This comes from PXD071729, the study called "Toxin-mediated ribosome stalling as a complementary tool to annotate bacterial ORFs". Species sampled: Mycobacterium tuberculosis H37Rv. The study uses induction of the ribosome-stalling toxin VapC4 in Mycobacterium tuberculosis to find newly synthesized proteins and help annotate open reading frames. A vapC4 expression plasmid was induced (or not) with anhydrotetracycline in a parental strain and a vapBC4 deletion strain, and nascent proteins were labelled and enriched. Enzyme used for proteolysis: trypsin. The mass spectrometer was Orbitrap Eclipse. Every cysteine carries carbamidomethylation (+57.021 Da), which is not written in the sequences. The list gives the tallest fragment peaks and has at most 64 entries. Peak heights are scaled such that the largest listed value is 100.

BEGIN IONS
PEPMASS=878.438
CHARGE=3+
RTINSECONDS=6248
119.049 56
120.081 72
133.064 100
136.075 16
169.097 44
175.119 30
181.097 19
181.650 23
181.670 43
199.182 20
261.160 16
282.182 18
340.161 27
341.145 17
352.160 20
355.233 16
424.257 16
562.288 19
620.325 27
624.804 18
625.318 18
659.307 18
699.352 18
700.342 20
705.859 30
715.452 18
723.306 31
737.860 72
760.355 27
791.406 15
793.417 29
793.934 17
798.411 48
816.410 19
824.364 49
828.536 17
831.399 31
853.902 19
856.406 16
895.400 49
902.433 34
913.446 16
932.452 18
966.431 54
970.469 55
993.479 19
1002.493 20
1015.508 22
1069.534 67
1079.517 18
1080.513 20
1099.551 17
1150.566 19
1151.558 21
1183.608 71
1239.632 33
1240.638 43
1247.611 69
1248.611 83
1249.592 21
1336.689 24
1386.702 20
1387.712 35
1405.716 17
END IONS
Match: VDHIYAVGDVIGFPALAATSM(ox)EQGR
Estimated probability: 99%
Lower-ranked matches: -
Modifications: oxidation on M21
Formula: C116H181N31O37S
Calculated monoisotopic mass: 2632.2955 Da
Share of listed intensity explained: 53%
Source protein: Probable soluble pyridine nucleotide transhydrogenase (sthA, P9WHH5)
Taxon: Mycobacterium tuberculosis
Order taken from the database: V1-H3, I4-A6, G8-D9, I11-G12, S20-G24
Interpreted peaks: 1248.611 is y12 isotope; 120.081 is imm F; 1183.608 is y12-CH4SO; 1247.611 is y12; 1069.534 is b10; 970.469 is b9; 966.431 is y9; 895.400 is y8; 824.364 is y7; 798.411 is b7; 1240.638 is b12 isotope; 902.433 is y9-CH4SO; 1239.632 is b12; 831.399 is y8-CH4SO; 723.306 is y6; 175.119 is y1; 620.325 is b12 2+; 760.355 is y7-CH4SO; 352.160 is b3; 1080.513 is y10 isotope; 1386.702 is b13; 1150.566 is y11; 699.352 is b6; 659.307 is y6-CH4SO; 1079.517 is y10; 282.182 is int. PAL; 136.075 is imm Y; 424.257 is int. PALAA